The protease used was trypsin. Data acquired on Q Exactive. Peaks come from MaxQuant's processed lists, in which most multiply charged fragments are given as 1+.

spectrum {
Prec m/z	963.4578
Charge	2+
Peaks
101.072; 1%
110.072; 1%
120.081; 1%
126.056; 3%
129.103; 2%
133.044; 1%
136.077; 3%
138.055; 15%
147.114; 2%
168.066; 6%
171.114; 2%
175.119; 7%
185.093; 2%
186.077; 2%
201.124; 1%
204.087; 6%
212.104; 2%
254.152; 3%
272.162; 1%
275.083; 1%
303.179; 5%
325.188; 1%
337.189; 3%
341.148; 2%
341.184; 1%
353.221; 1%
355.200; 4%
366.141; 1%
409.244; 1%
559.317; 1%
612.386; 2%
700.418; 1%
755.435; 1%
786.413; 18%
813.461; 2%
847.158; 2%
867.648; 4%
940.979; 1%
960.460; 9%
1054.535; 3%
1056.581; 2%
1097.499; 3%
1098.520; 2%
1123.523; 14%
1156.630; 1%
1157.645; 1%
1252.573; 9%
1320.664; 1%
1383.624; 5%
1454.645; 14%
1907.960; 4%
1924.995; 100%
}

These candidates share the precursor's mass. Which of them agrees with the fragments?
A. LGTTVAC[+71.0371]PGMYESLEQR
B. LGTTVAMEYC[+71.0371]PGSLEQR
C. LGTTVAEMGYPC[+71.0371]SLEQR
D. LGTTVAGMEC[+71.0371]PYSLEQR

Select B (LGTTVAMEYC[+71.0371]PGSLEQR). b and y ions that find a matching peak: 6 for A, 9 for B, 7 for C and 6 for D.

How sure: 90%
Peak identities:
| m/z | ion |
|---|---|
| 101.072 | imm. Q |
| 136.077 | imm. Y |
| 171.114 | b2 |
| 175.119 | y1 |
| 254.152 | b3-18 |
| 272.162 | b3 |
| 303.179 | y2 |
| 355.200 | b4-18 |
| 786.413 | y7 |
| 960.460 | y8 |
| 1123.523 | y9 |
| 1252.573 | y10 |
| 1454.645 | y12 |